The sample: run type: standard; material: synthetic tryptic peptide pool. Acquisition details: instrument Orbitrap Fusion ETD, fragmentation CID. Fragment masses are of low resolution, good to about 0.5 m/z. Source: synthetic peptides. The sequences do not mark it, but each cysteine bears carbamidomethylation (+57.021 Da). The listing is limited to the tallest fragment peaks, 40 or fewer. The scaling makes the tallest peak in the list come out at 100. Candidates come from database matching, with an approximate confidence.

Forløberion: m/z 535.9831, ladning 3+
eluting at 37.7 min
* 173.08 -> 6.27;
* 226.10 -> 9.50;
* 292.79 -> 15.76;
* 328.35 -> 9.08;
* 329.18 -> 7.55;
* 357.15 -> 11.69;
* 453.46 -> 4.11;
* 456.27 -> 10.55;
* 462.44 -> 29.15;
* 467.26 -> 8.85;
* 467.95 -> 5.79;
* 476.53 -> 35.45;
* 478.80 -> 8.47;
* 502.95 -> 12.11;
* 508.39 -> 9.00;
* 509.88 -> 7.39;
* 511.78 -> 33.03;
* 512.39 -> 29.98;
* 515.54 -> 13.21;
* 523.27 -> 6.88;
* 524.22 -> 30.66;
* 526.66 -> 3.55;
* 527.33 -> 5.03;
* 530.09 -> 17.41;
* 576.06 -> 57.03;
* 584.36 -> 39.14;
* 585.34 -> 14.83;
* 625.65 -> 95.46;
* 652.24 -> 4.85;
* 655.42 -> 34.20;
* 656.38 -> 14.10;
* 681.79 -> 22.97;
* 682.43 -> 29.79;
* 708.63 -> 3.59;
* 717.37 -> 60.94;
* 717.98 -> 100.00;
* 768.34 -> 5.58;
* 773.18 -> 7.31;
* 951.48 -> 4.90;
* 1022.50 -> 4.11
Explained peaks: b2 173.08 | b3-H2O 226.10 | y5++ 292.79 | y6++ 328.35 | b4 357.15 | b5 456.27 | b10-H2O++ 467.26 | b10++ 476.53 | y14+++ 478.80 | b11-H2O++ 502.95 | b11++ 511.78 | y10-H2O++ 523.27 | parent-H2O+++ 530.09 | y11++ 576.06 | y5 584.36 | y5 M+1 585.34 | y12++ 625.65 | y6 655.42 | y6 M+1 656.38 | y13++ 681.79 | y14-H2O++ 708.63 | y14++ 717.37 | b10 951.48 | b11 1022.50
Call: ATALVSAHSLAPLNLK, 90%
Modified residues: none | Elemental formula: C72H124N20O21 | Mass error: +1.5 ppm